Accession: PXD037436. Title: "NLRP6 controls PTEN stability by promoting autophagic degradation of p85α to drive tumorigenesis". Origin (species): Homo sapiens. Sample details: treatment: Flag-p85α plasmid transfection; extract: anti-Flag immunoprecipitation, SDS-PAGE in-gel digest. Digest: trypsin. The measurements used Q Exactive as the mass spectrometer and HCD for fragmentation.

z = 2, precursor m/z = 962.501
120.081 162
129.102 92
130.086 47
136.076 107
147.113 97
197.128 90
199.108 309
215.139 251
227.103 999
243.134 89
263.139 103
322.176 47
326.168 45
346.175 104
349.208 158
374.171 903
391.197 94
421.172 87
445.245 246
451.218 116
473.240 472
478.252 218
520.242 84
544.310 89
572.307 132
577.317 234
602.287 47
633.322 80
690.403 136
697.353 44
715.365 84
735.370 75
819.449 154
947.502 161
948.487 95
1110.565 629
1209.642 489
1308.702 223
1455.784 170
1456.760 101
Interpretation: ELPEFVVYQEIVETTK
Est. probability: 0.99
PTMs: none
Chemical formula: C89H138N18O29
Backbone bonds with an ion: 12 of 15
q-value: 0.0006
Protein match: Probable ATP-dependent RNA helicase DHX37 (DHX37, Q8IY37)
Protein positions: 975-990
Order not shown by the fragments: E1-L2, P3-E4
Fragment annotation: {"y1": 147.113, "y3": 349.208, "y4": 478.252, "y5": 577.317, "y6": 690.403, "y7": 819.449, "y8": 947.502, "y9": 1110.565, "y10": 1209.642, "y11": 1308.702, "y12": 1455.784, "b2": 243.134, "b6": 715.365, "y1-H2O": 129.102, "y1-NH3": 130.086, "b3-H2O": 322.176, "b4-H2O": 451.218, "b6-H2O": 697.353, "a2": 215.139, "internal PE-CO": 199.108, "internal PE": 227.103, "internal VY": 263.139, "internal PEF": 374.171, "internal VYQ": 391.197, "internal YQE": 421.172, "internal PEFV": 473.240, "internal VYQE": 520.242, "internal PEFVV": 572.307, "internal PEFVVY": 735.370, "immonium F": 120.081, "immonium Y": 136.076}